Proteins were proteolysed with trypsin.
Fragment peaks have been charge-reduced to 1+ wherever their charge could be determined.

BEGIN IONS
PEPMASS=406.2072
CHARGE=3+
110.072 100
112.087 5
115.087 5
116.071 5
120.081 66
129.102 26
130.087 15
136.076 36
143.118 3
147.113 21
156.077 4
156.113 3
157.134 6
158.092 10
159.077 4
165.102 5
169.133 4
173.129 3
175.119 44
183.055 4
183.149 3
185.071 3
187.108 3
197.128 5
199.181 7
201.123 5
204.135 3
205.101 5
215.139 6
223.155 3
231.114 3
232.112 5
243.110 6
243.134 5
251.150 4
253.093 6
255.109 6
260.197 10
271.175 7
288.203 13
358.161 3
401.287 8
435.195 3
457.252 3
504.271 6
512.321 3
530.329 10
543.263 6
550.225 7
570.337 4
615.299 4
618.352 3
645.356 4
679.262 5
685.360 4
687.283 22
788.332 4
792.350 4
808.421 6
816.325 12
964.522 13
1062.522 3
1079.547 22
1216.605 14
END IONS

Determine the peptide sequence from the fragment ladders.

Given a precursor m/z of 406.2072 and a charge of 3+, the neutral mass equals 1215.600 Da.

y series, C-terminal end first, starting from the mass of water plus a proton (19.018):
y1 175.119: +156.101 = R
y2 288.203: +113.084 = L/I
y3 401.287: +113.084 = L/I
y4 530.329: +129.042 = E
y5 645.356: +115.027 = D
y6 808.421: +163.065 = Y
y7 964.522: +156.101 = R
y8 1079.547: +115.025 = D
From the end of the y ladder to the whole peptide (MH+): 137.06 = H

b series, N-terminal residue first, counted from a proton (1.007):
b2 253.093: +252.086 = tentatively D + H, order unknown
b? 687.283: +434.190 = a gap that this step does not resolve
b? 816.325: +129.042 = E
From the final b ion to the whole peptide (MH+ minus water): 382.27 = a gap that this step does not resolve

The peptide in the match is HDRYDELLR, at 1215.600 Da by calculation. Note that the steps do not separate L from I.

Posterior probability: 99%
Matched peaks:
- 110.072: imm. H
- 112.087: imm. R-NH3
- 136.076: imm. Y
- 158.092: y(1)-NH3
- 175.119: y(1)
- 205.101: b(3)(2+)
- 215.139: internal-EL-CO
- 243.134: internal-EL
- 253.093: b(2)
- 271.175: y(2)-NH3
- 288.203: y(2)
- 358.161: internal-DEL
- 401.287: y(3)
- 435.195: internal-DRY
- 512.321: y(4)-H2O
- 530.329: y(4)
- 550.225: internal-DRYD
- 645.356: y(5)
- 687.283: b(5)
- 788.332: a(6)
- 808.421: y(6)
- 816.325: b(6)
- 964.522: y(7)
- 1062.522: y(8)-NH3
- 1079.547: y(8)
- 1216.605: precursor